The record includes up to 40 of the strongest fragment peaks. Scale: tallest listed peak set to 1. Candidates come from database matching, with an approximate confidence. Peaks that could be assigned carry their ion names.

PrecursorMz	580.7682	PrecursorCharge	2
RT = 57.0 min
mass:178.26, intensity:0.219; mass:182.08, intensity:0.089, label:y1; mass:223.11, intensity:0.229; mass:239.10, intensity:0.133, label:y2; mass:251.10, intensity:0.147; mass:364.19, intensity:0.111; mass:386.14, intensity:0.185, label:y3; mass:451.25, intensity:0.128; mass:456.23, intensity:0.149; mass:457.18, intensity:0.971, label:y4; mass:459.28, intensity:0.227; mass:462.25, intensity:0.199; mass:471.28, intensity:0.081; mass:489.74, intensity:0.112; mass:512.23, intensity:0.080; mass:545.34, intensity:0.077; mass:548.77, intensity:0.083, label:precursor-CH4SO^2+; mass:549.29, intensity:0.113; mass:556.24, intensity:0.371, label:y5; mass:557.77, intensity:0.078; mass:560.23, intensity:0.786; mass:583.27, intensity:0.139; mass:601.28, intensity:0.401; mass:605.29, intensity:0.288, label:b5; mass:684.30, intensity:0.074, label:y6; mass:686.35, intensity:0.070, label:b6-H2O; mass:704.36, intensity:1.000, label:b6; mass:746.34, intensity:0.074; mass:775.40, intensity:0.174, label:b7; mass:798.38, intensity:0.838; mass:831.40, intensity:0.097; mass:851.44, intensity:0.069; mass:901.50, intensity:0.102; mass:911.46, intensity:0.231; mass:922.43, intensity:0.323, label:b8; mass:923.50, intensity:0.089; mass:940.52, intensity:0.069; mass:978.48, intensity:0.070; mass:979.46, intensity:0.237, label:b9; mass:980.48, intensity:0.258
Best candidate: IFSEQVAM(+15.99)GY
Reliability: 99%
PTMs: oxidation on M8
Formula: C52H77N11O17S
Error: -0.1 ppm
Intensity explained: 44%
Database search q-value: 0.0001
Source protein: Protein RCC2 (RCC2, Q9P258)
Location: 484-493
Protein's organism: Homo sapiens
Neutral mass: 1159.522 Da
Order not fixed by the main ion series: I1-E4
Looks chimeric with: SYLPRSFEY [z=2] - 251.10 is b2, 364.19 is b3, 798.38 is y6, 851.44 is b7, 911.46 is y7, 980.48 is b8

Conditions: The material is from Homo sapiens. Digestion enzyme: none used. Instrument = Orbitrap Fusion Lumos; fragmentation = CID.